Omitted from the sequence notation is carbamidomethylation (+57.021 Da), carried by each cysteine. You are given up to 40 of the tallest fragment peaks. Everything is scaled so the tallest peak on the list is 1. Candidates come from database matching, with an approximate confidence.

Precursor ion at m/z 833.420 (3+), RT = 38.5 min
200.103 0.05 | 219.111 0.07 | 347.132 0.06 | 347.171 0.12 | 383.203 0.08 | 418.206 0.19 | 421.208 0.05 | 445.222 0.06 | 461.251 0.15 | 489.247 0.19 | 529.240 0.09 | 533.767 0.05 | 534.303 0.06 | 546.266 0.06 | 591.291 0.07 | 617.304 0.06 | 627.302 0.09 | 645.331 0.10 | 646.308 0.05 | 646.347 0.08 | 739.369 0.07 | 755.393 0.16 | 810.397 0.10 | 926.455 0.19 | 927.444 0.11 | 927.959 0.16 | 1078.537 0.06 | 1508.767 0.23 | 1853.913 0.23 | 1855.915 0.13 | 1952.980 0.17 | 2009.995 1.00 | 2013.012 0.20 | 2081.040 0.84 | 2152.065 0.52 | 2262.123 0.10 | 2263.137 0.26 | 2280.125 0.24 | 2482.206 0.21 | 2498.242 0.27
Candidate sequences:
#1 FAQAAGVSCVPGHIGEIADTAEAVK (good, 90%)
Molecular formula: C108H172N30O36S; Matched intensity: 69%; Bonds covered: 6 of 24; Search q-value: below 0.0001; Source protein: propionyl-CoA carboxylase (CCNA_02261, A0A0H3CA85); Protein positions: 122-146; Organism: Caulobacter vibrioides; Neutral mass: 2497.238 Da; Order taken from the database: F1-A2, S8-K25
Fragment matches: internal AQ at 200.103, b2 at 219.111, b3 at 347.171, b4 at 418.206, a5 at 461.251, b5 at 489.247, b6-NH3 at 529.240, b6 at 546.266, internal PGHIGE at 591.291, b7 at 645.331, y18++ at 927.444, y18 at 1853.913, y19 at 1952.980, y20 at 2009.995, y21 at 2081.040, y22 at 2152.065, y23-H2O at 2262.123, y23-NH3 at 2263.137, y23 at 2280.125, parent at 2498.242

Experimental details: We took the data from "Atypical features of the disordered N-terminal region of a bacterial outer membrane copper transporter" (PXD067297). Source organism: Caulobacter vibrioides NA1000. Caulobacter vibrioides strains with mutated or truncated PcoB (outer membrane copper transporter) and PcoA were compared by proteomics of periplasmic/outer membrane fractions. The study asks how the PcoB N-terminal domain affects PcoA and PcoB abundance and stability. Experimental condition: strain: NA1000; medium: PYE. The proteins were cleaved with trypsin. Instrument | timsTOF Pro.